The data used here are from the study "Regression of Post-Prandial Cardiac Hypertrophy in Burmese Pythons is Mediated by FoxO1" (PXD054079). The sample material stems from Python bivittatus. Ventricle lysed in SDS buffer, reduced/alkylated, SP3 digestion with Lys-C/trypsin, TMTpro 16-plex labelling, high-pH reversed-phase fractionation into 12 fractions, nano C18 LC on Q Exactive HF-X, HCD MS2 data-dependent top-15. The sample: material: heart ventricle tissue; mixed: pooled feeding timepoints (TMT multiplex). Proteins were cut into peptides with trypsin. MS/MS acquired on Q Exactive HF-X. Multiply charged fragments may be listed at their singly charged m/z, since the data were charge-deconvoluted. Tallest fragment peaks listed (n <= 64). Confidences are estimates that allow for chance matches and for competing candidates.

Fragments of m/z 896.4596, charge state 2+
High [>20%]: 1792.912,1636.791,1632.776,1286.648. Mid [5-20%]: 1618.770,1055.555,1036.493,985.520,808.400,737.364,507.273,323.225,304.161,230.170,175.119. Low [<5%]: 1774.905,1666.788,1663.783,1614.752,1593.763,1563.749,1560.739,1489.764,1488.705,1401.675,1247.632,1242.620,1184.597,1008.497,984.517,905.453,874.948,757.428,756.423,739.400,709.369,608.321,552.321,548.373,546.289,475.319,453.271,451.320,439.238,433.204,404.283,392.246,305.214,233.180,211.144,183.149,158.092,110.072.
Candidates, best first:
* [TMTpro]-SDTEAPMPLIEER, almost certain
Modifications: a TMTpro tag on the N-terminus
Elemental formula: C70[13C]7H127N17[15N]2O27S
Share of listed intensity explained: 27%
Bond coverage: 11 of 12
Organism: Python bivittatus
Observed mass: 1790.905 Da
Order not shown by the fragments: P8-L9
Matched peaks:
mz,ion
175.119,y1
304.161,y2
433.204,y3
546.289,y4
756.423,y6
984.517,y8
1055.555,y9
1184.597,y10
392.246,b1
507.273,b2
608.321,b3
737.364,b4
808.400,b5
905.453,b6
1036.493,b7
158.092,y1-NH3
739.400,y6-NH3
709.369,a4
1008.497,a7
439.238,internal PMPL
453.271,internal PLIE
552.321,internal PMPLI
305.214,whole tag